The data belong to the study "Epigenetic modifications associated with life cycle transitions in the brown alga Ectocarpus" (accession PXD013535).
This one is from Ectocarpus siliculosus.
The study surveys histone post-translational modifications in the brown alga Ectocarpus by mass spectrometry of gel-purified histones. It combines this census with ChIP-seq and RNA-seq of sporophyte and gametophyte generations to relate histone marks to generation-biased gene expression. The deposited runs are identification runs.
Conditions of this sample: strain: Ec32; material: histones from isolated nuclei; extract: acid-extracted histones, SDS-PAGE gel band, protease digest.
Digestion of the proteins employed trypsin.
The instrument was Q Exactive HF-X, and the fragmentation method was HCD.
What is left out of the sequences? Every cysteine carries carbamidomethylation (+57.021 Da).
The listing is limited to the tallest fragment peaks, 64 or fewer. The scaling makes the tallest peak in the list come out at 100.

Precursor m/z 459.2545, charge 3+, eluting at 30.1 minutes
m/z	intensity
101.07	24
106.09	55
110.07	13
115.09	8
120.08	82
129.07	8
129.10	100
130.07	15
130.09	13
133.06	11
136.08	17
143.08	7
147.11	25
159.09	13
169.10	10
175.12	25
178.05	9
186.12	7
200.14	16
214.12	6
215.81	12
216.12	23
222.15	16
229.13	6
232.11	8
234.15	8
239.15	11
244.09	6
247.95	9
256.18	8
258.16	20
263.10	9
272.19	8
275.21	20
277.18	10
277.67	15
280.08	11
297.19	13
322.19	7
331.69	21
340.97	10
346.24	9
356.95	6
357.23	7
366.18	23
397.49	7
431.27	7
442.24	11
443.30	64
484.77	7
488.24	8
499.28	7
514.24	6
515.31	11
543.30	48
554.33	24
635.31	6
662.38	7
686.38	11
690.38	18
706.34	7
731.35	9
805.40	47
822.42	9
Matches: {"VRTWFDQPAKK": "near certain"}
Mods: none | Elemental formula: C64H98N18O16 | Monoisotopic mass: 1374.7408 Da | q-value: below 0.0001 | Organism: Ectocarpus siliculosus | Precursor neutral mass: 1374.742 Da
Labelled peaks:
m/z 101.07: immonium Q
m/z 120.08: immonium F
m/z 129.10: y1-H2O
m/z 130.09: y1-NH3
m/z 147.11: y1
m/z 159.09: immonium W
m/z 169.10: int PA
m/z 200.14: int AK
m/z 222.15: y4++
m/z 239.15: b2-NH3
m/z 244.09: int DQ
m/z 256.18: b2
m/z 263.10: int FD
m/z 275.21: y2
m/z 277.67: y5-NH3++
m/z 297.19: int PAK
m/z 346.24: y3
m/z 357.23: b3
m/z 443.30: y4
m/z 543.30: b4
m/z 554.33: y5-NH3
m/z 662.38: a5
m/z 686.38: y6
m/z 690.38: b5
m/z 805.40: b6